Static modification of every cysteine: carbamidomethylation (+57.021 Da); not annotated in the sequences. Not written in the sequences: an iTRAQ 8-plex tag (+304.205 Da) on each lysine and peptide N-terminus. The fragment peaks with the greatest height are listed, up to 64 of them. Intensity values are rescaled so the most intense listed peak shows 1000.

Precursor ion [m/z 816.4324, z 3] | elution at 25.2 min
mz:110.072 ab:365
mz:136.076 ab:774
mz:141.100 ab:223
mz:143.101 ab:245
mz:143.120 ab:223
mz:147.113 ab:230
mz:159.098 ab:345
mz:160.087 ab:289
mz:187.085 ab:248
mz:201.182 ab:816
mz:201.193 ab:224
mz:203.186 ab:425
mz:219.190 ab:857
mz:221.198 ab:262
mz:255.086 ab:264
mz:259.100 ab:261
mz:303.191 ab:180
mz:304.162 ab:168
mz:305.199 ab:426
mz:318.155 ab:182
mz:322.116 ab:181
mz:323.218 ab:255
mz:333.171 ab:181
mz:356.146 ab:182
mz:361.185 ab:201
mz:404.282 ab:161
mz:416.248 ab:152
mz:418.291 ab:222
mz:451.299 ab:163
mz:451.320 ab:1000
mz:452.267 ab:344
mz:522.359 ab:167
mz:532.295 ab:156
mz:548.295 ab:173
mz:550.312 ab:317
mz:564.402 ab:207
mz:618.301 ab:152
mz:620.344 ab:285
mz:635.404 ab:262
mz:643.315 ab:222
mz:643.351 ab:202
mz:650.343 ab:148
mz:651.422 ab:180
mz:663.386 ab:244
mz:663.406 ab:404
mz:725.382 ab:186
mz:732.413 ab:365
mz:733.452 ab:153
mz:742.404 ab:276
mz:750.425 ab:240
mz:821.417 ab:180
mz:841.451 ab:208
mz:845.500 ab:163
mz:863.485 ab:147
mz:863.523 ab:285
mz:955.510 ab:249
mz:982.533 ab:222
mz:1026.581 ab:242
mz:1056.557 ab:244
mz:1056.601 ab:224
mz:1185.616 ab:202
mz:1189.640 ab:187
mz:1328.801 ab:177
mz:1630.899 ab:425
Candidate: STGISLYYEM[Oxidation]SDESLK
Estimated confidence: confident, 99%
Modifications: oxidation on M10
Elemental formula: C93[13C]14H171N23[15N]2O37S
Precursor error: +14.5 ppm
Explained intensity: 29%
Cleavages seen: 10 of 15
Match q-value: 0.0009
Protein's organism: Arachis hypogaea
Precursor neutral mass: 2446.275 Da
What each peak is:
mz:110.072 ab:365 (none)
mz:136.076 ab:774 (Y immonium)
mz:141.100 ab:223 (none)
mz:143.101 ab:245 (none)
mz:143.120 ab:223 (none)
mz:147.113 ab:230 (none)
mz:159.098 ab:345 (none)
mz:160.087 ab:289 (none)
mz:187.085 ab:248 (none)
mz:201.182 ab:816 (none)
mz:201.193 ab:224 (none)
mz:203.186 ab:425 (none)
mz:219.190 ab:857 (none)
mz:221.198 ab:262 (none)
mz:255.086 ab:264 (none)
mz:259.100 ab:261 (none)
mz:303.191 ab:180 (none)
mz:304.162 ab:168 (none)
mz:305.199 ab:426 (none)
mz:318.155 ab:182 (none)
mz:322.116 ab:181 (none)
mz:323.218 ab:255 (none)
mz:333.171 ab:181 (none)
mz:356.146 ab:182 (none)
mz:361.185 ab:201 (none)
mz:404.282 ab:161 (none)
mz:416.248 ab:152 (none)
mz:418.291 ab:222 (none)
mz:451.299 ab:163 (none)
mz:451.320 ab:1000 (y1)
mz:452.267 ab:344 (none)
mz:522.359 ab:167 (none)
mz:532.295 ab:156 (b3-H2O)
mz:548.295 ab:173 (none)
mz:550.312 ab:317 (b3)
mz:564.402 ab:207 (y2)
mz:618.301 ab:152 (none)
mz:620.344 ab:285 (none)
mz:635.404 ab:262 (a4)
mz:643.315 ab:222 (none)
mz:643.351 ab:202 (none)
mz:650.343 ab:148 (none)
mz:651.422 ab:180 (y3)
mz:663.386 ab:244 (none)
mz:663.406 ab:404 (b4)
mz:725.382 ab:186 (none)
mz:732.413 ab:365 (b5-H2O)
mz:733.452 ab:153 (none)
mz:742.404 ab:276 (none)
mz:750.425 ab:240 (b5)
mz:821.417 ab:180 (none)
mz:841.451 ab:208 (none)
mz:845.500 ab:163 (b6-H2O)
mz:863.485 ab:147 (none)
mz:863.523 ab:285 (b6)
mz:955.510 ab:249 (none)
mz:982.533 ab:222 (y6)
mz:1026.581 ab:242 (b7)
mz:1056.557 ab:244 (none)
mz:1056.601 ab:224 (none)
mz:1185.616 ab:202 (none)
mz:1189.640 ab:187 (b8)
mz:1328.801 ab:177 (none)
mz:1630.899 ab:425 (none)

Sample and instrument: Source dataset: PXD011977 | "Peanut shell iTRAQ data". The specimen is from Arachis hypogaea. Conditions of this sample: run type: fraction series; material: shell; extract: high-pH reversed-phase peptide fraction; itraq channels: mixed treatment conditions. Digestion: trypsin. The instrument was TripleTOF 5600.